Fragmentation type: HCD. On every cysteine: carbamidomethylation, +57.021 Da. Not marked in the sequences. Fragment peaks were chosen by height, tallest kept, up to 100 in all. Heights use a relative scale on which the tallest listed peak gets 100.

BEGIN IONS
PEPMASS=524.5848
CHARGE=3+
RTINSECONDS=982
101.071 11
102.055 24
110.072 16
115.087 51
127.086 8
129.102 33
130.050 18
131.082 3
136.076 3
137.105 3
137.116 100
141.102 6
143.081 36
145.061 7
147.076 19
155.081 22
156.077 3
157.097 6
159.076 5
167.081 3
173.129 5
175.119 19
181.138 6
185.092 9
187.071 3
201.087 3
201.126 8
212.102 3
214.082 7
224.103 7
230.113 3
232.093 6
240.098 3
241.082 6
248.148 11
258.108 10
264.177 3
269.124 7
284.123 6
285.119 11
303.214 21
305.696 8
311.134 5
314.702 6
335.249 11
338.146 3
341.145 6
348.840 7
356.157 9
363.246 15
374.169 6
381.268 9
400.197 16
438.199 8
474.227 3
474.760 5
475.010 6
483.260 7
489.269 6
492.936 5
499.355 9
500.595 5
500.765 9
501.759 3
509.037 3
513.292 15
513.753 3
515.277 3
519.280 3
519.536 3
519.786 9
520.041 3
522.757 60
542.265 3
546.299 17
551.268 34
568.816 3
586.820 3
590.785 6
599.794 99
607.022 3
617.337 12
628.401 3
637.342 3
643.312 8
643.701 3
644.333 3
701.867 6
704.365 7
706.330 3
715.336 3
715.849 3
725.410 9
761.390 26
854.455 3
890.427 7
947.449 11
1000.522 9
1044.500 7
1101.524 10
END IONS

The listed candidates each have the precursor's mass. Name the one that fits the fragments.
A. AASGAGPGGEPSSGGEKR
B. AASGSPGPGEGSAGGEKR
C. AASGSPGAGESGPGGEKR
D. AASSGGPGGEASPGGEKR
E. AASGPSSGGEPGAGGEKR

Choice B, AASGSPGPGEGSAGGEKR. Matches (b and y ions) = 8 for A, 19 for B, 14 for C, 11 for D and 11 for E.

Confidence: very strong
Ion assignments: 102.055 [imm. E] | 115.087 [a2] | 127.086 [int(PG-CO)] | 131.082 [int(AS-CO)] | 143.081 [b2] | 145.061 [int(SG)] | 155.081 [int(PG)] | 157.097 [int(SP-CO)] | 159.076 [int(AS)] | 167.081 [int(SP-H2O)] | 175.119 [y1] | 185.092 [int(SP)] | 187.071 [int(GE)] | 212.102 [b3-H2O] | 214.082 [int(SGS-H2O)] | 230.113 [b3] | 232.093 [int(SGS)] | 269.124 [b4-H2O] | 284.123 [int(PGE)] | 303.214 [y2] | 341.145 [int(GPGE)] | 356.157 [b5-H2O] | 374.169 [b5] | 438.199 [int(PGPGE)] | 474.227 [y10++] | 513.753 [y11-H2O++] | 522.757 [y11++] | 542.265 [y12-H2O++] | 546.299 [y5] | 551.268 [y12++] | 590.785 [y13-H2O++] | 599.794 [y13++] | 617.337 [y6] | 643.312 [y14++] | 704.365 [y7] | 706.330 [y16-H2O++] | 715.336 [y16++] | 761.390 [y8] | 890.427 [y9] | 947.449 [y10] | 1044.500 [y11] | 1101.524 [y12]